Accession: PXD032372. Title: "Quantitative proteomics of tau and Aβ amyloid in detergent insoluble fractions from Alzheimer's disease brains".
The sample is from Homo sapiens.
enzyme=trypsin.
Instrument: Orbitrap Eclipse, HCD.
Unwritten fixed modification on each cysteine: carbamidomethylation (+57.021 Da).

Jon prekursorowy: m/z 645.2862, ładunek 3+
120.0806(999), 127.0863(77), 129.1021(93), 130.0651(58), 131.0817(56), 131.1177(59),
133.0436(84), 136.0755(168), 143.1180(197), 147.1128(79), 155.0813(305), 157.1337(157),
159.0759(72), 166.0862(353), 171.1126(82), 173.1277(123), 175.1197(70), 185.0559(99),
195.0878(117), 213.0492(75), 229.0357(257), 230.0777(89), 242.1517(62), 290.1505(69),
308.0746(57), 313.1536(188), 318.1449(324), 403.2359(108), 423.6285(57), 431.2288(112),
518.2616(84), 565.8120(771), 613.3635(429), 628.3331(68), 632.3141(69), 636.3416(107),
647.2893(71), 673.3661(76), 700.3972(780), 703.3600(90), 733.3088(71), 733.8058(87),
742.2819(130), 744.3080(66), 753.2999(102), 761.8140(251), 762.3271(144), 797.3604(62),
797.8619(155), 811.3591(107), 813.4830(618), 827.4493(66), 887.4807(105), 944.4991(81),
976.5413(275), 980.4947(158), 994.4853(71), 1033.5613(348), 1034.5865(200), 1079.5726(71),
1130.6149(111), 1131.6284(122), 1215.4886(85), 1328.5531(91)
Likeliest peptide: DNSGSHGSPTSGMLHGVFF [confident]
Molecular formula: C83H120N24O28S; Calculated mass: 1932.8425 Da; Intensity explained: 25%; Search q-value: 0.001; Source protein: Phytanoyl-CoA hydroxylase-interacting protein (PHYHIP, Q92561); Position in protein: 166-184; Taxon: Homo sapiens; Neutral mass: 1932.837 Da
Identified fragments:
ion	m/z
immonium F	120.0806
y1	166.0862
b2-NH3	213.0492
b2	230.0777
y2	313.1536
b15++	733.3088
b15++ iso1	733.8058
b8	742.2819
b16-NH3++	753.2999
b16++	761.8140
b17++	811.3591
y9	994.4853
b13	1215.4886
b14	1328.5531